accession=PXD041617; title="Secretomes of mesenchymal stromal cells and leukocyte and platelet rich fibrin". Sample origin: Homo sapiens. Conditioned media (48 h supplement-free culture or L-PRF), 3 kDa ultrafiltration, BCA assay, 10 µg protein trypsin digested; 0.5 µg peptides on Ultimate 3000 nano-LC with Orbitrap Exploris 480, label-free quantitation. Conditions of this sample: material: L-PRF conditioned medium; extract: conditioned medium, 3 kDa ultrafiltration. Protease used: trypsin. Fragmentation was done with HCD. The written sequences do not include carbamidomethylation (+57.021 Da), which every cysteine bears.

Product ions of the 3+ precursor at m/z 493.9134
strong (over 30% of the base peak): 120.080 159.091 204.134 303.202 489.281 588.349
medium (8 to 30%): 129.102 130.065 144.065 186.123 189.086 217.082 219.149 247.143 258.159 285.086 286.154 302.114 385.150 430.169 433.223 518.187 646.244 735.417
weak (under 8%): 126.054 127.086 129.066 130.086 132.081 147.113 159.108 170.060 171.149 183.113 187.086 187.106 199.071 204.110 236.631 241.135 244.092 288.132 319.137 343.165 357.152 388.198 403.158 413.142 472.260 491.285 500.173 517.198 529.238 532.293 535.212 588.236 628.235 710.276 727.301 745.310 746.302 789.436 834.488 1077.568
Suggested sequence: DTWDQVFVWVGK
Assignment confidence: very strong, 99%
Chemical formula: C71H98N16O19 | Precursor error: -0.7 ppm | Backbone bonds with an ion: 10 of 11 | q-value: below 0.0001 | Measured neutral mass: 1478.718 Da | Residues the ladder does not order: D1-T2
Peak identities: 120.08: imm(F); 159.09: imm(W); 489.28: y4; 204.13: y2; 303.20: y3; 588.35: y5; 735.42: y6; 189.09: a2; 286.15: internal VW; 518.19: b4; 433.22: internal FVW; 258.16: internal VW-28; 302.11: internal WD; 217.08: b2; 385.15: b3-18; 219.15: internal VF-28; 430.17: internal WDQ; 129.10: y1-18; 646.24: b5; 247.14: internal VF; 186.12: y2-18; 244.09: internal DQ; 147.11: y1; 500.17: b4-18; 236.63: y4-17(2+); 403.16: b3; 628.24: b5-18; 745.31: b6; 727.30: b6-18; 834.49: y7; 288.13: internal TW; 1077.57: y9; 187.11: y2-17; 199.07: b2-18; 529.24: internal WDQV; 532.29: internal VFVW; 130.09: y1-17